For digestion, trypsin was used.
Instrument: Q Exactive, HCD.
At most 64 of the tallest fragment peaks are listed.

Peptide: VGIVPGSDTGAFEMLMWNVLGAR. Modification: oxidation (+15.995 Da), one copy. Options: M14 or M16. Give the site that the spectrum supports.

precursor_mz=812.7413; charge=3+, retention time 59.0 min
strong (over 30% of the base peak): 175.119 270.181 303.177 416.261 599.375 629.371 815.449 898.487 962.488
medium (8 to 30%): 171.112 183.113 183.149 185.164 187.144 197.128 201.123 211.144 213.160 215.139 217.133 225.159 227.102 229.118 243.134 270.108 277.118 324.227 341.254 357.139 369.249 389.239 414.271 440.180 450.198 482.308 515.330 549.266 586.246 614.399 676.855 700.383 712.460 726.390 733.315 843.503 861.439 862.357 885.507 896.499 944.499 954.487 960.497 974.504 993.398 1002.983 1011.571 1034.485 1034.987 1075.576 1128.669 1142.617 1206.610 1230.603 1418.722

The modification is placed on M16, which gives VGIVPGSDTGAFEMLM(ox)WNVLGAR. The fragment evidence, y8+ at 962.488 and y9+ at 1075.576, agrees with M16 but not with M14.

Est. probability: 0.99
Peak annotations: 175.119 [y1+]; 270.181 [b3+]; 303.177 [y3+]; 341.254 [a4+]; 357.139 [internal PGSD]; 369.249 [b4+]; 416.261 [y4+]; 515.330 [y5+]; 629.371 [y6+]; 815.449 [y7+]; 898.487 [y8-CH4SO+]; 954.487 [b11+]; 962.488 [y8+]; 1011.571 [y9-CH4SO+]; 1034.485 [y19++]; 1034.987 [y19++ 13C]; 1075.576 [y9+]; 1142.617 [y10-CH4SO+]; 1206.610 [y10+]; 1230.603 [b13+]; 1418.722 [y12-CH4SO+]